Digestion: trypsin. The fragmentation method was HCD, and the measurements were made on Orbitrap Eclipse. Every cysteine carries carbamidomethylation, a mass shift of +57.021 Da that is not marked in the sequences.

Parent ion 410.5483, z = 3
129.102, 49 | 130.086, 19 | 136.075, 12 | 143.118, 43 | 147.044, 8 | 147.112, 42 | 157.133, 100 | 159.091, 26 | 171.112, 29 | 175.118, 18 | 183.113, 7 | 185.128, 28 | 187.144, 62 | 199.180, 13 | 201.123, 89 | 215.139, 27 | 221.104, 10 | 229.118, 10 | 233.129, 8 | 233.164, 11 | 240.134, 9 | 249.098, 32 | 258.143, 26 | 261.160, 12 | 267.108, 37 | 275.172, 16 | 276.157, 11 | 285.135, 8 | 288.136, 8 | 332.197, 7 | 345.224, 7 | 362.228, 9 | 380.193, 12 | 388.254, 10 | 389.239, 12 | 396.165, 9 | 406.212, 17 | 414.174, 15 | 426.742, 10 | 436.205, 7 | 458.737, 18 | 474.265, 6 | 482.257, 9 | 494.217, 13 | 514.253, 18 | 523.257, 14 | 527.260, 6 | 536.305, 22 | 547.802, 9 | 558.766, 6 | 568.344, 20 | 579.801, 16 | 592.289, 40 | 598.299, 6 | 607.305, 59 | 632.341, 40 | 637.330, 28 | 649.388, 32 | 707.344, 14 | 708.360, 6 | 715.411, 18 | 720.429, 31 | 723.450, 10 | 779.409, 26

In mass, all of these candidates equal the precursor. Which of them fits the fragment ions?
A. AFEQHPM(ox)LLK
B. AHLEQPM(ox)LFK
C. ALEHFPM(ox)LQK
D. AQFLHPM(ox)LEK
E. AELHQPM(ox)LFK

C

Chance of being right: 0.99
What each peak is:
- y1-H2O, 129.102
- y1-NH3, 130.086
- y1, 147.112
- a2, 157.133
- b2, 185.128
- y2-NH3, 258.143
- y2, 275.172
- internal LEH, 380.193
- y3, 388.254
- internal EHF-H2O, 396.165
- internal EHF, 414.174
- y7-CH4SO^2+, 426.742
- y7^2+, 458.737
- y8-H2O^2+, 514.253
- y8^2+, 523.257
- internal LEHF, 527.260
- y9-CH4SO^2+, 547.802
- y5-CH4SO, 568.344
- y9^2+, 579.801
- b5, 598.299
- y5, 632.341
- y6-CH4SO, 715.411
- y6, 779.409
Likely interfering peptide: VAIFIEK, 2+, precursor 410.25. Ions: b2 171.112, y2 276.157, y3 389.239, y4 536.305, y5 649.388, y6 720.429